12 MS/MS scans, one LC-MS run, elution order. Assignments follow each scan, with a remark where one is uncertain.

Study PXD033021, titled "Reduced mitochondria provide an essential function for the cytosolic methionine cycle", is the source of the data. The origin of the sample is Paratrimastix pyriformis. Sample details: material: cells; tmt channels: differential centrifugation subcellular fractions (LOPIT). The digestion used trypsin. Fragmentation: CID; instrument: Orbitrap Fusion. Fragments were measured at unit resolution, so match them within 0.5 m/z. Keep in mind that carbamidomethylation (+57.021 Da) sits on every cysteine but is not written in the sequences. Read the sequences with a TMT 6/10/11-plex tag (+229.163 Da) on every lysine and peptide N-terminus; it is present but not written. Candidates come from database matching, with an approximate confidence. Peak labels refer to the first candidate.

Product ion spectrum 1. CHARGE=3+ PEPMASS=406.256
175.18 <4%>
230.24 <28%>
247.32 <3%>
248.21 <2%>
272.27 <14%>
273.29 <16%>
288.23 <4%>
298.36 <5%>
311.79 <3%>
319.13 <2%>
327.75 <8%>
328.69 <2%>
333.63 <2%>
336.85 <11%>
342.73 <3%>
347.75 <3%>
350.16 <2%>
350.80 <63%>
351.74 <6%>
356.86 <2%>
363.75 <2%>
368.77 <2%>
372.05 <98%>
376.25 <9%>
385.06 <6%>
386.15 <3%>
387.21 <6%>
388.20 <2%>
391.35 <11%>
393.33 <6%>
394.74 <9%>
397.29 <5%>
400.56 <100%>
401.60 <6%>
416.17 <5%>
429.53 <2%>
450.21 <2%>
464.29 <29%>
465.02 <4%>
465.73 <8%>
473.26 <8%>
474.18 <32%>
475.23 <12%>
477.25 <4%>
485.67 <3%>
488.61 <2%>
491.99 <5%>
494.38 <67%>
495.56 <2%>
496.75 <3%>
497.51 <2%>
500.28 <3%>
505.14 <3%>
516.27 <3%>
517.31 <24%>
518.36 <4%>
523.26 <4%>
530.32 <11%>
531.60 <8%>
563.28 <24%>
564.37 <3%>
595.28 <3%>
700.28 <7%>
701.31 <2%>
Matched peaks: -
Sequence: no peptide assigned

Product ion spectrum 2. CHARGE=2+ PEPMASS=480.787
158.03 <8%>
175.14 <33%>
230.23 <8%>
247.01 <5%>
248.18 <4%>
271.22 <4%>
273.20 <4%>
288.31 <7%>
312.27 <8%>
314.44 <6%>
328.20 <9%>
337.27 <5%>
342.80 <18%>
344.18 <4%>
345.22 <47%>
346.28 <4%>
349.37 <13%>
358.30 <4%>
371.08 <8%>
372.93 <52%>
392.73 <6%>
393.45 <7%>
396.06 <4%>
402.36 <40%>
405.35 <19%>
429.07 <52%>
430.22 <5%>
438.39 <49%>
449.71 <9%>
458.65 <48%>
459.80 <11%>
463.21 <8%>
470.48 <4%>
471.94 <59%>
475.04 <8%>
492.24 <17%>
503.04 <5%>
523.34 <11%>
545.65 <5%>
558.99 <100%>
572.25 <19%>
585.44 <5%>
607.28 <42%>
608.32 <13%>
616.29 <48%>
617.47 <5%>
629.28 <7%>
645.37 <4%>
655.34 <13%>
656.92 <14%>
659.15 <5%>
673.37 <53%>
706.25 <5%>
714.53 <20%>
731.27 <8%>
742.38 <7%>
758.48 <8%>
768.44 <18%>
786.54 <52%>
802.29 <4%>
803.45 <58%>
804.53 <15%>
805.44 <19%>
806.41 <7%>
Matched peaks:
y1 175.14
y2 288.31
y4 458.65
b2 402.36
b5 673.37
b6 786.54
b5-H2O 655.34
b6-H2O 768.44
a6 758.48
parent-H2O++ 471.94
y4 M+1 459.80
Sequence: GDTGIIR
Confidence: weak, 50%

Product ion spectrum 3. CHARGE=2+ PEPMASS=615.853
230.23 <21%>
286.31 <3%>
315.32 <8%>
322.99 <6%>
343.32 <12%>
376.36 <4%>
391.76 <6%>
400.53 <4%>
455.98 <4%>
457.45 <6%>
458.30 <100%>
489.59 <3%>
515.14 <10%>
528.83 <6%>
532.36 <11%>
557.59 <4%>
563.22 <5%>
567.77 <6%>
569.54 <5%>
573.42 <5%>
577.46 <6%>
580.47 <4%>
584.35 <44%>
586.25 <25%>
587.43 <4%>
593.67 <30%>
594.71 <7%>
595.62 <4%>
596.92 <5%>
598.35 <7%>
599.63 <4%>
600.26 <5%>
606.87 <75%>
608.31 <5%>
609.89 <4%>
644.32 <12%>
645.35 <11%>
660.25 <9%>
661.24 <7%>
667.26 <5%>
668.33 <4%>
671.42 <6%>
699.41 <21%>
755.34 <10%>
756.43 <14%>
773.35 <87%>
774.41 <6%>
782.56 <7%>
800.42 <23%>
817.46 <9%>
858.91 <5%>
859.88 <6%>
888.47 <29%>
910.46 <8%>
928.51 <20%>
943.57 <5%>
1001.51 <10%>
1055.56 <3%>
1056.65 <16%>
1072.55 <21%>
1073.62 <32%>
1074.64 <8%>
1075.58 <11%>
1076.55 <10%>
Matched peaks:
y4 532.36
y5 645.35
y6 773.35
y7 888.47
b1 343.32
b2 458.30
b3 586.25
b4 699.41
b5 800.42
b6 928.51
b7 1056.65
y6-H2O 755.34
y6-NH3 756.43
b5-H2O 782.56
b6-H2O 910.46
a1 315.32
a4 671.42
parent-H2O++ 606.87
b3 M+1 587.43
y6 M+1 774.41
Sequence: LDQLTQQR
Confidence: very strong, 98%

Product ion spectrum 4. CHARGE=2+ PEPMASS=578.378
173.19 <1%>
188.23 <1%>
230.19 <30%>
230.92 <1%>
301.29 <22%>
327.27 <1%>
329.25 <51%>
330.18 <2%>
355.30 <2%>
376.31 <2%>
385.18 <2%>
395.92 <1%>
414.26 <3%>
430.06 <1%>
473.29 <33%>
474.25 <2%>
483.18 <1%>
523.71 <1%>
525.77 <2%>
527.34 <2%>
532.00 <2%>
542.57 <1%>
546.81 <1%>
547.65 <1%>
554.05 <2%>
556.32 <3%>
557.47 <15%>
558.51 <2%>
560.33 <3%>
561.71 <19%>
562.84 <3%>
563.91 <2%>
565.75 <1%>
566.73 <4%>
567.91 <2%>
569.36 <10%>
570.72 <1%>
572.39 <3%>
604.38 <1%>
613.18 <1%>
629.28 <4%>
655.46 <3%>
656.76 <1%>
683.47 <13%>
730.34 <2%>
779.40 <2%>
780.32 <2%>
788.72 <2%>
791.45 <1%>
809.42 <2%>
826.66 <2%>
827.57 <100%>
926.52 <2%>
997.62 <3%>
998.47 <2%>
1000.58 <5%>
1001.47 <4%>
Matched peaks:
y2 473.29
y3 572.39
y4 629.28
y5 730.34
y6 827.57
y6++ 414.26
b1 329.25
b5 683.47
y6-H2O 809.42
a1 301.29
a4 556.32
a5 655.46
parent-H2O++ 569.36
y2 M+1 474.25
Sequence: VPTGVPK
Confidence: strong, 95%

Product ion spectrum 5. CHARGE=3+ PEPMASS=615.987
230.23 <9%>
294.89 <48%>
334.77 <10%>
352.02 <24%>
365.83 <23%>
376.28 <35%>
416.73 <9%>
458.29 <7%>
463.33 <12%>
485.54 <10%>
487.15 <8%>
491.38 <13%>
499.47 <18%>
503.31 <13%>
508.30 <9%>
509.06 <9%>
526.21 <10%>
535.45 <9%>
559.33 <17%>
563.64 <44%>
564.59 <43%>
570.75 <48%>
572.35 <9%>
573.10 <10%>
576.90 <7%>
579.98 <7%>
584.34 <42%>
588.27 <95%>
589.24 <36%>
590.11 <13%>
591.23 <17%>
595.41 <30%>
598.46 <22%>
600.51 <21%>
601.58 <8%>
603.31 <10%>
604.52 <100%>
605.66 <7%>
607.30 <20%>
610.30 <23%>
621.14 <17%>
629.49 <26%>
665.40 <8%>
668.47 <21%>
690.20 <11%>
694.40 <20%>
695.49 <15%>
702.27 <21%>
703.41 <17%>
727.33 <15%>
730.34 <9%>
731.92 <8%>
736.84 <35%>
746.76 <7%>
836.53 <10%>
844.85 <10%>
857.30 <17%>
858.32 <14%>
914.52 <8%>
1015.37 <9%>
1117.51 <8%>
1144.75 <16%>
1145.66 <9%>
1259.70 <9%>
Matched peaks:
y1 376.28
y2 491.38
y3 588.27
y3++ 294.89
y4 702.27
y8++ 576.90
b4 694.40
b5 857.30
b6 914.52
b7 1015.37
b7++ 508.30
b8++ 573.10
b7-H2O++ 499.47
a3 535.45
b8-H2O++ or b3 563.64
parent-H2O+++ 610.30
y3 M+1 589.24
Sequence: LGYMYGTENPDK
Confidence: very strong, 98%

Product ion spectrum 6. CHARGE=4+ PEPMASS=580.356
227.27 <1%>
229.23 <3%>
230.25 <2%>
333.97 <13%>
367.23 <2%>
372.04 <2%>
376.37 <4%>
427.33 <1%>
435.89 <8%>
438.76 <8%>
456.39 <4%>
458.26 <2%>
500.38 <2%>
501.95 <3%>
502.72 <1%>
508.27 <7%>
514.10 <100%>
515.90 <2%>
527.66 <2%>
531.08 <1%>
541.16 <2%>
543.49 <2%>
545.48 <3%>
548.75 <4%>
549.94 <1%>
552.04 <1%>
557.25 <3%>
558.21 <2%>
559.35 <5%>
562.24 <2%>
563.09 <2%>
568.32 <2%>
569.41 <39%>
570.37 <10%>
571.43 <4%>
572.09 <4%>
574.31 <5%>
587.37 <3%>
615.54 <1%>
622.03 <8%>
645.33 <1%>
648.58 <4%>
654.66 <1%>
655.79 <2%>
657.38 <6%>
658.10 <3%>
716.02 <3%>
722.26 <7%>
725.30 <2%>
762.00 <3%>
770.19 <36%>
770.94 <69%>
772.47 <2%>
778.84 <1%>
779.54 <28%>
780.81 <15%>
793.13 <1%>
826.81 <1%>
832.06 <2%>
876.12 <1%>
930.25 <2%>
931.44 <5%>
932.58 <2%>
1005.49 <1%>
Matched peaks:
y1 376.37
y3++ 435.89
y7++ 657.38
y9++ 770.19
y9+++ 514.10
b2 456.39
b3 569.41
b4++ 333.97
b5 779.54
b3 M+1 570.37
Sequence: LLIPIPEAENEHKK
Confidence: very strong, 99%

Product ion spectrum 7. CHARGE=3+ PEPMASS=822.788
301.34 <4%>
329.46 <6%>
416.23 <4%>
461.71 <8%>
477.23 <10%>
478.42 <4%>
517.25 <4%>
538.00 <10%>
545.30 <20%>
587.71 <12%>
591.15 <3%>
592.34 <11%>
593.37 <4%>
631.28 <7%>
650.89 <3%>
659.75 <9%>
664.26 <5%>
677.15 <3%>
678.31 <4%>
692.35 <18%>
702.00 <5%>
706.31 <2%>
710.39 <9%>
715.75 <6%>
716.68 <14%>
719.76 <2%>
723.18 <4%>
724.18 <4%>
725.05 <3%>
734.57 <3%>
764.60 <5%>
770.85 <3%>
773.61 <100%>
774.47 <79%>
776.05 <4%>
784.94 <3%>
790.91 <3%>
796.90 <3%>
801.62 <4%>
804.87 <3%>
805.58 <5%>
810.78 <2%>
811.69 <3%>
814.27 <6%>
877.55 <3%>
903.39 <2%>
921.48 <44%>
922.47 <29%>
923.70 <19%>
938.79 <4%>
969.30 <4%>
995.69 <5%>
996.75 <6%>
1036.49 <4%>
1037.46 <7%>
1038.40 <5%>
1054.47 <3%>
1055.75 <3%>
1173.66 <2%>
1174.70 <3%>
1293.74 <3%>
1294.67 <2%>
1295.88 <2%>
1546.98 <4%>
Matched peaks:
y2 477.23
y3 592.34
y6 921.48
y6++ 461.71
y7 1036.49
y10 1293.74
b8++ 538.00
b9 1173.66
b9++ 587.71
b11++ 659.75
b13++ 773.61
b17++ 995.69
y4-NH3 706.31
y6-H2O 903.39
y3 M+1 593.37
y6 M+1 922.47
y10 M+1 1294.67
Sequence: RSGVANLFVSGLDPTMDTK
Confidence: very strong, 98%

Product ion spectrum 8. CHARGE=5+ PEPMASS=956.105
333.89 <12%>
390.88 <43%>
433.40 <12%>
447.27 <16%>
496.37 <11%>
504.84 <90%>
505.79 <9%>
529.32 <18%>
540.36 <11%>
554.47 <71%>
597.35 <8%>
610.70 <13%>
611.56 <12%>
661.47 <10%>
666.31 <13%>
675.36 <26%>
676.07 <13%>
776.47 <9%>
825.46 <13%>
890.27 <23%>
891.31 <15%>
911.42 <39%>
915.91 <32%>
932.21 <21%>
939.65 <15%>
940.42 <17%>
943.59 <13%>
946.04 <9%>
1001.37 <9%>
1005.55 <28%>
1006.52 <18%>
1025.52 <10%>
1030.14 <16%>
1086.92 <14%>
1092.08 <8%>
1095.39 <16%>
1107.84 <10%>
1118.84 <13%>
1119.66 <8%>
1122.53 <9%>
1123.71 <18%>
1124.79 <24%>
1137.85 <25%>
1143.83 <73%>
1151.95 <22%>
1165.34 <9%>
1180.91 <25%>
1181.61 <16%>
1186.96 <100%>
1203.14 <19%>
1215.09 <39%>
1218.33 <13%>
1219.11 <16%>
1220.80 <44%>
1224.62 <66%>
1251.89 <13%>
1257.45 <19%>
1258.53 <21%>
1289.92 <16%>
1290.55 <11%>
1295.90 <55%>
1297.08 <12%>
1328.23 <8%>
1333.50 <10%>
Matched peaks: -
Sequence: unassigned

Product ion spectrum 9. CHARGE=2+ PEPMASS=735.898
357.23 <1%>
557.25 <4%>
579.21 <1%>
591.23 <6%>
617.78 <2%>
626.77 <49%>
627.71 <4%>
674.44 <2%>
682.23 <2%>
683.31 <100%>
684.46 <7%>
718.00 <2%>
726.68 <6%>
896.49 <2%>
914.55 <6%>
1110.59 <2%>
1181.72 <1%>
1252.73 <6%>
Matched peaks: -
Sequence: no reliable match

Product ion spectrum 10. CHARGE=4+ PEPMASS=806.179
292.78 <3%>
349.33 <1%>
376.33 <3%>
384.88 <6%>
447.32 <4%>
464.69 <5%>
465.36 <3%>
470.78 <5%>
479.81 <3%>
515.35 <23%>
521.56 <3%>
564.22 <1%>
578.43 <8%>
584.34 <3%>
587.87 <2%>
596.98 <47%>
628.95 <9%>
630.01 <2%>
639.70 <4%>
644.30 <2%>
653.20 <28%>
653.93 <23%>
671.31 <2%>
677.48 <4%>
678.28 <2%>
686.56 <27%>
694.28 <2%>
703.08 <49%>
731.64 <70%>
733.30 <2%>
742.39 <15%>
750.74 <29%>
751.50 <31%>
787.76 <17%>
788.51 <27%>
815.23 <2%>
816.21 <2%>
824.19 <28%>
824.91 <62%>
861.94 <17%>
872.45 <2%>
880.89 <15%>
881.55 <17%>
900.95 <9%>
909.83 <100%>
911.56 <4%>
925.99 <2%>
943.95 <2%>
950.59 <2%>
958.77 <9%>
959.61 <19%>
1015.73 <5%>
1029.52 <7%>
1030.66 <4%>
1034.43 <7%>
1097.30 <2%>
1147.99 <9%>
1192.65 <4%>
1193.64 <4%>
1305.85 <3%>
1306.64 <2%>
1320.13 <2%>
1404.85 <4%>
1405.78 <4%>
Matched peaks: -
Sequence: unidentified

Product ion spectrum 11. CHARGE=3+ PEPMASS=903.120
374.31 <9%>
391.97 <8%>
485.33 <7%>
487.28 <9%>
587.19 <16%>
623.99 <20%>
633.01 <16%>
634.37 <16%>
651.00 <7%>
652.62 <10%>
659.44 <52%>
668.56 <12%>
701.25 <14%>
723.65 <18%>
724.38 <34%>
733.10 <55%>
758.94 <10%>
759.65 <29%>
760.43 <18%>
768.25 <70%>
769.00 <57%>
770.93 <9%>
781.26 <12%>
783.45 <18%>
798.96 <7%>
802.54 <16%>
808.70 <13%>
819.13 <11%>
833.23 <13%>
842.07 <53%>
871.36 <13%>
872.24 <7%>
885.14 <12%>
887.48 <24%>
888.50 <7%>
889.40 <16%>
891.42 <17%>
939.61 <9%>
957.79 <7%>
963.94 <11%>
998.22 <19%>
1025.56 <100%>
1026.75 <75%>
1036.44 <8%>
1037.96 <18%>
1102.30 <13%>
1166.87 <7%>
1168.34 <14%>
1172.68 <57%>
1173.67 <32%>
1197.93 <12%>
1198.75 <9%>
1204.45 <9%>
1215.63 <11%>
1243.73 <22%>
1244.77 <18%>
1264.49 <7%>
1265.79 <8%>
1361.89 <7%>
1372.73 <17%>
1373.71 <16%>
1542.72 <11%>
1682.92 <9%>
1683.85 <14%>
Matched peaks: -
Sequence: unidentified

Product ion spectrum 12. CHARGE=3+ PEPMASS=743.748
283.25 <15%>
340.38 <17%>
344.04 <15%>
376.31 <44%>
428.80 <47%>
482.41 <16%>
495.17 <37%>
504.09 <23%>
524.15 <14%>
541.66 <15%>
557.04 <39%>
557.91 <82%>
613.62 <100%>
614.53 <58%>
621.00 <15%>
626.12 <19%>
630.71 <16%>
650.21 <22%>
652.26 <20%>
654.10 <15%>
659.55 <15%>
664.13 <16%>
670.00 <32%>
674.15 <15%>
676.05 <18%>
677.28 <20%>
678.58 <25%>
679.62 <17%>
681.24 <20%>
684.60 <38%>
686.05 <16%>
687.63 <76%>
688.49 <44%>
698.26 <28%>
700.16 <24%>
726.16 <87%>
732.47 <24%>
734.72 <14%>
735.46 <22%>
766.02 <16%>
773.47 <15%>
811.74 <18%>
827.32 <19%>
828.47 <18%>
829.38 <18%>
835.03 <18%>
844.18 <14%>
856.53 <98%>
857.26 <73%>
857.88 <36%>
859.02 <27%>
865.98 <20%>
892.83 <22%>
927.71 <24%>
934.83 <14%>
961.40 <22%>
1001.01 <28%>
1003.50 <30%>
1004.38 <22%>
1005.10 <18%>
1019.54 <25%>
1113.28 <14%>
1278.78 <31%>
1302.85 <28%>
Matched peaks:
y5 630.71
y7 856.53
y7++ 428.80
y8 1003.50
y10 1302.85
y10++ 652.26
b6 927.71
b9++ 687.63
b12++ 857.26
b9-H2O++ 678.58
y8 M+1 1004.38
Sequence: DPVTWVWLFPELQTLR
Confidence: moderate, 70%